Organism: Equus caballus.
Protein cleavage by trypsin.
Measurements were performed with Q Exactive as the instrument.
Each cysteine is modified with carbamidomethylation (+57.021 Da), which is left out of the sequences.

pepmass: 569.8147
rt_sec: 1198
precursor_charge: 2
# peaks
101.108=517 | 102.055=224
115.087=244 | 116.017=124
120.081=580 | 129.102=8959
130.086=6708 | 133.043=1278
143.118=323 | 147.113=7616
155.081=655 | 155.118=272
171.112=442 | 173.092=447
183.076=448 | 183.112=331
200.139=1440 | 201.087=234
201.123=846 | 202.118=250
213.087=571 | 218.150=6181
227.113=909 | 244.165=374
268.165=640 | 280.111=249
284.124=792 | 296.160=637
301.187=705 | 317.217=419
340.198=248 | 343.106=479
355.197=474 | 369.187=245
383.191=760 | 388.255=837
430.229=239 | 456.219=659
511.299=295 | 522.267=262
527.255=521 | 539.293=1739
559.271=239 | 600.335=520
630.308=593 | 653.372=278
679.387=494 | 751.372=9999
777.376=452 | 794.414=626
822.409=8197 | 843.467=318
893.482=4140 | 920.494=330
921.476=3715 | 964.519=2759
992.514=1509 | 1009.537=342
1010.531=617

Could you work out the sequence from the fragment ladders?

Charge 2+ and m/z 569.8147 put the neutral mass of the precursor at 1137.615 Da.

Here is the y series, read from the C-terminus and starting from water plus a proton (19.018):
y1 147.113: +128.095 = K
y2 218.150: +71.037 = A
y3 317.217: +99.067 = V
y4 388.255: +71.038 = A
y6 600.335: +212.080 = tentatively D + P, order unknown
y8 843.467: +243.132 = tentatively D + K, or R + S, order unknown
The gap from the last y ion to the whole peptide (MH+) is 295.16, which corresponds to a gap that this step does not resolve

We read the b series from the N-terminus, starting from a proton (1.007):
b ion 183.076: +182.069 = a gap that this step does not resolve
b ion 296.160: +113.084 = L/I
b ion 383.191: +87.031 = S
b ion 539.293: +156.102 = R
b ion 751.372: +212.079 = tentatively D + P, order unknown
b ion 822.409: +71.037 = A
b ion 921.476: +99.067 = V
b ion 992.514: +71.038 = A
MH+ less water exceeds the last b ion by 128.10, corresponding to K

Result: [182.069 Da]LSR[212.079 Da]AVAK, incomplete where a mass is shown. Read L as L or I.

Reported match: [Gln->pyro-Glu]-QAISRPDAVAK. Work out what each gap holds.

- [Gln->pyro-Glu]-QA: calculated 182.069, observed 182.069
- PD: calculated 212.080, observed 212.079
The whole peptide comes to 1137.614 Da, against 1137.615 measured.

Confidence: 99%
Ion assignments:
147.113: y1
218.150: y2
317.217: y3
388.255: y4
600.335: y6
843.467: y8
183.076: b2
296.160: b3
383.191: b4
539.293: b5
751.372: b7
822.409: b8
921.476: b9
992.514: b10
129.102: y1-H2O
130.086: y1-NH3
200.139: y2-H2O
201.123: y2-NH3
522.267: b5-NH3
155.081: a2
268.165: a3
355.197: a4
511.299: a5
794.414: a8
893.482: a9
964.519: a10
143.118: AV-CO internal
171.112: AV internal
213.087: PD internal
284.124: PDA internal
369.187: RPD internal
456.219: SRPD internal
101.108: imm K